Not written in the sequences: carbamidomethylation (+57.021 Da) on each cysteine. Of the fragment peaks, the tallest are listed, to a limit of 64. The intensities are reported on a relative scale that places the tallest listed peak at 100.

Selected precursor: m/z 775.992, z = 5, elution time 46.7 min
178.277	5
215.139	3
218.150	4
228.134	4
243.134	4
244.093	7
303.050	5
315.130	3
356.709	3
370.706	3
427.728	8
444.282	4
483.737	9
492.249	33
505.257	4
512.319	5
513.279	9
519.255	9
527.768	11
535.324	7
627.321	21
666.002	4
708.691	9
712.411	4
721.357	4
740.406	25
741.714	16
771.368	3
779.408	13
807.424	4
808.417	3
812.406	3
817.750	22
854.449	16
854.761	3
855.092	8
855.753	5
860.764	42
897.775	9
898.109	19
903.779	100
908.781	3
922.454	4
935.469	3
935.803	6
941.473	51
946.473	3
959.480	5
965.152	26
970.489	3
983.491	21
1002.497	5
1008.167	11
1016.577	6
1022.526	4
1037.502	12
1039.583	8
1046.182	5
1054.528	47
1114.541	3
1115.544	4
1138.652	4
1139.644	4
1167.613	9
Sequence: NRLENLNEAIEEDIVQSVLRPTNCRTYCRANK
Chance of being right: 90%
Modified residues: only the fixed ones | Theoretical neutral mass: 3874.9167 Da | Matched intensity: 78% | Cleavages seen: 14 of 31 | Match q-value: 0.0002 | Organism: Homo sapiens | Precursor neutral mass: 3874.924 Da | Order not shown by the fragments: N1-E4, D13-I14, S17-R20, P21-T26, Y27-K32
Fragment ions:
215.139 LE-CO internal
228.134 NL internal
243.134 LE internal
244.093 EN internal
315.130 NEA internal
370.706 b6^2+
427.728 b7^2+
483.737 b8-NH3^2+
492.249 b8^2+
513.279 b4
519.255 b9-NH3^2+
527.768 b9^2+
627.321 b5
666.002 y16^3+
708.691 y17^3+
712.411 a6
740.406 b6
741.714 y18^3+
779.408 b20^3+
817.750 y20^3+
854.449 b7
860.764 y21^3+
903.779 y22^3+
941.473 y23^3+
946.473 y15-NH3^2+
965.152 y24^3+
983.491 b8
1008.167 y25^3+
1022.526 b26^3+
1037.502 b9-NH3
1046.182 y26^3+
1054.528 b9
1167.613 b10
Probable co-eluting peptide: VVLNMNLTPTQGSYTFDPVTK (3+, m/z 775.73): y4 444.282, y7 807.424, y8 970.489, y10 1114.541

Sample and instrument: Species in the dataset: Homo sapiens and Mus musculus. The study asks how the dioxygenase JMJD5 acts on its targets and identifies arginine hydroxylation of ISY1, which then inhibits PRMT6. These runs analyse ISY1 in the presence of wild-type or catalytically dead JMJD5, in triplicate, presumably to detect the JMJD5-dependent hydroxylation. Experimental condition: genotype: JMJD5 catalytically dead mutant. The digesting enzyme was trypsin. For these measurements the instrument was Orbitrap Fusion Lumos and fragmentation was done by HCD.